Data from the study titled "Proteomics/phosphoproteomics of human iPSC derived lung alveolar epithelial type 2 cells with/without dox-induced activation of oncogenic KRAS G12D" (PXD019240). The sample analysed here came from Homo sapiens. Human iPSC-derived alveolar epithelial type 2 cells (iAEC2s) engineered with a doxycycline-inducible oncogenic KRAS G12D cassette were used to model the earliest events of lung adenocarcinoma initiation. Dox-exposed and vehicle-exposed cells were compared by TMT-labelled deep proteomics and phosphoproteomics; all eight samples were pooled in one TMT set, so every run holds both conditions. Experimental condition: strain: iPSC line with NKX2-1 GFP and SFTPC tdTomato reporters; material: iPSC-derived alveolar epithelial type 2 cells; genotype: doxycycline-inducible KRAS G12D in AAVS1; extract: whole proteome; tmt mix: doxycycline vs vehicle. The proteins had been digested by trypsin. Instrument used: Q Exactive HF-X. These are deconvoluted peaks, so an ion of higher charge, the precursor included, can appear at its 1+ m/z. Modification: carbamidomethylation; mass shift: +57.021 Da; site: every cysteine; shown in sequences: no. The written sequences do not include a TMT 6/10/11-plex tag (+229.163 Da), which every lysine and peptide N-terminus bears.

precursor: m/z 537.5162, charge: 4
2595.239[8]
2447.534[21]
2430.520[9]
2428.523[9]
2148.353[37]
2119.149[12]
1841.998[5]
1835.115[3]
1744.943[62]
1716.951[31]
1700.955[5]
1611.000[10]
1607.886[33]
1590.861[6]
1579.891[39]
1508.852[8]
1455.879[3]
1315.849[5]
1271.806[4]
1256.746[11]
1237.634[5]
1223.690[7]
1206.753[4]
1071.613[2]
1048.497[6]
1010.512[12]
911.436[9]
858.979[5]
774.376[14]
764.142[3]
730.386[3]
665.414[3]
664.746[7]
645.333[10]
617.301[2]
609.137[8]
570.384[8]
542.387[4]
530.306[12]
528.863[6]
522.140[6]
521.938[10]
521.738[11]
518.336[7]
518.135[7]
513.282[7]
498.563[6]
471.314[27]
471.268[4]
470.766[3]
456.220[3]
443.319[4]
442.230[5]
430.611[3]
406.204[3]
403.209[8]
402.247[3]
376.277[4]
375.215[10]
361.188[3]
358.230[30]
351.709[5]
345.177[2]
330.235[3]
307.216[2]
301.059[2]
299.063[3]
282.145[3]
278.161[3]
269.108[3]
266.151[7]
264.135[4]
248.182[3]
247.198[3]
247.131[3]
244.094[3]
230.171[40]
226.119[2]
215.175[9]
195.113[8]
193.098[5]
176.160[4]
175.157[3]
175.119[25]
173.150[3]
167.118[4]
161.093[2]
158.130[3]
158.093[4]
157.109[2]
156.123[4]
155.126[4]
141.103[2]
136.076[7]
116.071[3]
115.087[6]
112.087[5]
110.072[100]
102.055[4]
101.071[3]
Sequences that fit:
1) QLVM[Oxidation]NHMHHEDQQVR [low, 55%]
2) QLVMNHM[Oxidation]HHEDQQVR [low, 45%]
The fragments leave the site open.
Precursor neutral mass: 2146.036 Da
Ions assigned (top candidate): imm Q = 101.071 | imm E = 102.055 | imm H = 110.072 | imm R-NH3 = 112.087 | y1-H2O = 157.109 | y1-NH3 = 158.093 | y1 = 175.119 | tag ion = 230.171 | a1 = 330.235 | b1 = 358.230 | y3 = 402.247 | a2 = 443.319 | y7 2+ = 456.220 | b2 = 471.314 | y4-NH3 = 513.282 | y4 = 530.306 | a3 = 542.387 | b3 = 570.384 | y5 = 645.333 | y6 = 774.376 | y7 = 911.436 | y8 = 1048.497